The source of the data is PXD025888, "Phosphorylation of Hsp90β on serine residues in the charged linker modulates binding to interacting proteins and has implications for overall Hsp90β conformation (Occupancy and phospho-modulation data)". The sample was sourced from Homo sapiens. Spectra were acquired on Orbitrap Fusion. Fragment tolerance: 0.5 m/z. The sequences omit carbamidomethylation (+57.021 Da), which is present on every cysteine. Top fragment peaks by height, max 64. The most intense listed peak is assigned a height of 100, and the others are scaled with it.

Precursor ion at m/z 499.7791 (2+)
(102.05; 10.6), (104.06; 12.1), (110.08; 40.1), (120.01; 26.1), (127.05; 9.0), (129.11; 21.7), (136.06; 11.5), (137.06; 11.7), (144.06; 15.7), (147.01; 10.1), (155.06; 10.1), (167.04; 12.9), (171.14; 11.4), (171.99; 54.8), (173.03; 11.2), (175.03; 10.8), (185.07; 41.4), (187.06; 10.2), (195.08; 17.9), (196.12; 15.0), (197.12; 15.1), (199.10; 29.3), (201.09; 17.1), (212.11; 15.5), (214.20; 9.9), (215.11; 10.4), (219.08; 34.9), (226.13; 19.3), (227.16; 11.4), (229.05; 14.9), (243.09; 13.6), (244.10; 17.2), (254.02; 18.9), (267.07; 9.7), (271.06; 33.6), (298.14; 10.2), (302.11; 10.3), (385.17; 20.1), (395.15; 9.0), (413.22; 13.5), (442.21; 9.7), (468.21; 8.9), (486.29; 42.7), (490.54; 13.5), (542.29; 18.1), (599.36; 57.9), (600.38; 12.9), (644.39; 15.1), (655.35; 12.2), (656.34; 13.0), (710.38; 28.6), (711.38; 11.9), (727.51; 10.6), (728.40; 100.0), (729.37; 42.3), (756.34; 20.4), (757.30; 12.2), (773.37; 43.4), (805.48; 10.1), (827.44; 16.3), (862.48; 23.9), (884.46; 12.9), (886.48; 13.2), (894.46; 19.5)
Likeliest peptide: NGVELTSLR[Label:13C(6)15N(4)], probability 99%
Calculated monoisotopic mass: 997.5432 Da
Backbone bonds with an ion: 8 of 8
Protein match: GRIP1-associated protein 1 (GRIPAP1, Q4V328)
Residues: 34-42
Observed mass: 997.544 Da
Residues whose order the peaks leave open: none
Peak identities: 144.06 a2 | 155.06 b2-NH3 | 167.04 y1-H2O | 171.99 b2 | 185.07 y1 | 243.09 a3 | 254.02 b3-NH3 | 271.06 b3 | 298.14 y2 | 385.17 y3 | 468.21 y4-H2O | 486.29 y4 | 599.36 y5 | 600.38 y5 iso1 | 710.38 y6-H2O | 728.40 y6 | 729.37 y6 iso1 | 827.44 y7 | 884.46 y8